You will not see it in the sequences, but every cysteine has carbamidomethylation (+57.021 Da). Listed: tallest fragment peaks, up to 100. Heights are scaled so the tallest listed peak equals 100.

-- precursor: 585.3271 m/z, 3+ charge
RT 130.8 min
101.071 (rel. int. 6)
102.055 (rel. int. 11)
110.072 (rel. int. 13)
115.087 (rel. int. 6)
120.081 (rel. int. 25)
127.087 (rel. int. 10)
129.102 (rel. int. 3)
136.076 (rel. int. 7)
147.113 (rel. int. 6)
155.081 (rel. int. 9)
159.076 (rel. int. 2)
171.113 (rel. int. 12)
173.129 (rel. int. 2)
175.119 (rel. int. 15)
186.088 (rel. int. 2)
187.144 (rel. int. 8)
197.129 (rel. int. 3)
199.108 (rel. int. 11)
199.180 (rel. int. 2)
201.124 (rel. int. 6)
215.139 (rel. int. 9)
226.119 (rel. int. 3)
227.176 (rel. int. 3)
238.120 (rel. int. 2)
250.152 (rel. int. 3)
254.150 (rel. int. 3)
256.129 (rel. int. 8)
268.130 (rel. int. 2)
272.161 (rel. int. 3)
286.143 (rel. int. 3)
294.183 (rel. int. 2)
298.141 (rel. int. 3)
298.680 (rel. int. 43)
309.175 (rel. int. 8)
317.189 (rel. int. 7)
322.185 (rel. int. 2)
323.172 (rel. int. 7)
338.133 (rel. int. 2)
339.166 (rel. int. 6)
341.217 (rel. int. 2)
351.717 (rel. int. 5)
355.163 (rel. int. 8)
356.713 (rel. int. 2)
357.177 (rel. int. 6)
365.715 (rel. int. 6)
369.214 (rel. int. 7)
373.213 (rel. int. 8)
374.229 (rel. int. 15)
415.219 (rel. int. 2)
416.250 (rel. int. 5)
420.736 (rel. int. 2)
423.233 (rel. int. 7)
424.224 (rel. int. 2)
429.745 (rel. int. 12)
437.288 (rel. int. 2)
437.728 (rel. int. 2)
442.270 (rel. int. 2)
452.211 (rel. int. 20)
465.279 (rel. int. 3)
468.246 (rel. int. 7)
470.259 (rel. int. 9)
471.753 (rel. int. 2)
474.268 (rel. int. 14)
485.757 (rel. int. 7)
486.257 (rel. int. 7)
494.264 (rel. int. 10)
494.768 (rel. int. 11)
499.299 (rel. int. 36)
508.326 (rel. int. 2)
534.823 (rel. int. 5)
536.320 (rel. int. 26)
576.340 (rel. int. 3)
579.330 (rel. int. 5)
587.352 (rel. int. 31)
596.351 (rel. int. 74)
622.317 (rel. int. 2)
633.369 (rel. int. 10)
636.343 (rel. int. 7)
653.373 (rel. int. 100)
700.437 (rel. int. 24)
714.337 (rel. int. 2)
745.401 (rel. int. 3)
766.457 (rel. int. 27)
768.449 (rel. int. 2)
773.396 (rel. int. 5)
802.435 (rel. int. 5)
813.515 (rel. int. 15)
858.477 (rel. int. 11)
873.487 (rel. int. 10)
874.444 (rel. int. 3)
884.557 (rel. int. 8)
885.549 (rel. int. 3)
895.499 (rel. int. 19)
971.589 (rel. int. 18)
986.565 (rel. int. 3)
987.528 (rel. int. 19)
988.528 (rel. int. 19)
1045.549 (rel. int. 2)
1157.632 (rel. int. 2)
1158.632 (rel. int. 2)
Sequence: LTIHAPPQELGPPVQR at M+1
P(correct): 0.90
Calculated mass: 1751.9683 Da
Intensity explained: 64%
Organism: Homo sapiens
Measured neutral mass: 1752.959 Da (M+1 peak)
Stretches of unproven order: L1-T2, I3-H4, P13-Q15
Identified fragments: 101.071 immonium Q, 102.055 immonium E, 110.072 immonium H, 127.087 int. GP-CO, 155.081 int. GP, 171.113 int. LG, 175.119 y1+, 187.144 a2+, 197.129 b2-H2O+, 215.139 b2+, 226.119 int. PQ, 250.152 y4++, 294.183 int. PPV, 298.680 y5++, 317.189 b6++, 322.185 int. IHA, 323.172 int. PPQ, 355.163 int. PQE, 356.713 b7-H2O++, 365.715 b7++, 420.736 b8-H2O++, 423.233 int. TIHA, 429.745 b8++, 437.288 a4+, 452.211 int. PPQE, 465.279 b4+, 468.246 int. PQEL, 485.757 b9-NH3++, 486.257 b9-NH3++ isotope, 494.264 b9++, 494.768 b9++ isotope, 499.299 y4+, 508.326 a5+, 536.320 b5+, 596.351 y5+, 622.317 int. PPQELG, 633.369 b6+, 636.343 y6-NH3+, 653.373 y6+, 766.457 y7+, 858.477 b8+, 895.499 y8+, 987.528 b9+, 988.528 b9+ isotope, 1157.632 b11+, 1158.632 b11+ isotope

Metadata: The sample was taken from Homo sapiens. Sample conditions: material: cell line; strain: A2780. Peptides were generated by digestion with trypsin. Frag. method: HCD.